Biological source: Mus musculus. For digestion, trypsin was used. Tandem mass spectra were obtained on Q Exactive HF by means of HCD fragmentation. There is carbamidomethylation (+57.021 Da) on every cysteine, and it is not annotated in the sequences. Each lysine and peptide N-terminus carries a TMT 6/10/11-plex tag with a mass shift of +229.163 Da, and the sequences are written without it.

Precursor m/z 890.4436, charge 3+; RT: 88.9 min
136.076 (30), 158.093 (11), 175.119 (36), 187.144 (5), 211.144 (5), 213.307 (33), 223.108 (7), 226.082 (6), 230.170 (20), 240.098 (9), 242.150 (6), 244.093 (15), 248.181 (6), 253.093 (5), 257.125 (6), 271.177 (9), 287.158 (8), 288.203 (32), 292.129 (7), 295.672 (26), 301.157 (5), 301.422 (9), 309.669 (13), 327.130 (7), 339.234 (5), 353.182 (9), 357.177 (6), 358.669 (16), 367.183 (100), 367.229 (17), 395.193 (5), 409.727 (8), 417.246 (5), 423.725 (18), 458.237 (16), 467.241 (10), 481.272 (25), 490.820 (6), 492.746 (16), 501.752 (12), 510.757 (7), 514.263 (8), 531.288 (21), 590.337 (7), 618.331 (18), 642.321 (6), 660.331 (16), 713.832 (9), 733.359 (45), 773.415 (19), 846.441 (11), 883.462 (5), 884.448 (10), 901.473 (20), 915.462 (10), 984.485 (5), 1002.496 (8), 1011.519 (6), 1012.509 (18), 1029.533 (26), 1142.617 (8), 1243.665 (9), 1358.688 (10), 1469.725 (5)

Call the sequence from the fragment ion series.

Charge 3+ and m/z 890.4436 put the neutral mass of the precursor at 2668.309 Da.

y series from the C-terminal end, starting value H2O + H+ (19.018):
y1 175.119: +156.101 = R
y2 288.203: +113.084 = L/I
y3 417.246: +129.043 = E
y4 531.288: +114.042 = N
y5 660.331: +129.043 = E
y6 773.415: +113.084 = L/I
y7 901.473: +128.058 = Q
y8 1029.533: +128.060 = Q
y9 1142.617: +113.084 = L/I
y10 1243.665: +101.048 = T
y11 1358.688: +115.023 = D
Delta mass, final y ion to intact peptide (MH+): 1310.63 = residues left unassigned

b series from the N-terminal end, starting value H+ (1.007):
b1 367.229: +366.222 = H with the terminal +229.16
b2 481.272: +114.043 = N
b3 618.331: +137.059 = H
b4 733.359: +115.028 = D
b5 846.441: +113.082 = L/I

The complement of y 1358.688 lies 465.19 from b 846.441: residues left unassigned

The steps fix HNHDL[465.19 Da]DTLQQLENELR, where a mass stands for residues that they leave open. L is written for L/I.

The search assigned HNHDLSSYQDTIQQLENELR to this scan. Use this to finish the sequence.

465.19: SSYQ, 465.186 by calculation
Calculated mass 2668.304 Da; observed 2668.309 Da.

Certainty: very high
Peak annotations:
ion	m/z
immonium Y	136.076
y1-NH3	158.093
y1	175.119
whole tag	230.170
IQ internal	242.150
QD internal	244.093
HD internal	253.093
QQ internal	257.125
y2-NH3	271.177
y2	288.203
YQ internal	292.129
b3-NH3²⁺	301.157
b3²⁺	309.669
a1	339.234
LEN internal	357.177
b4-NH3²⁺	358.669
b4²⁺	367.183
b1	367.229
y3	417.246
b5²⁺	423.725
b6-H2O²⁺	458.237
b6²⁺	467.241
b2	481.272
b7-H2O²⁺	501.752
b7²⁺	510.757
y4-NH3	514.263
y4	531.288
a3	590.337
b3	618.331
y5-H2O	642.321
y5	660.331
b10²⁺	713.832
b4	733.359
y6	773.415
b5	846.441
y7-H2O	883.462
y7	901.473
b6-H2O	915.462
b7-H2O	1002.496
y8-H2O	1011.519
y8-NH3	1012.509
y8	1029.533
y9	1142.617
y10	1243.665
y11	1358.688
y12-NH3	1469.725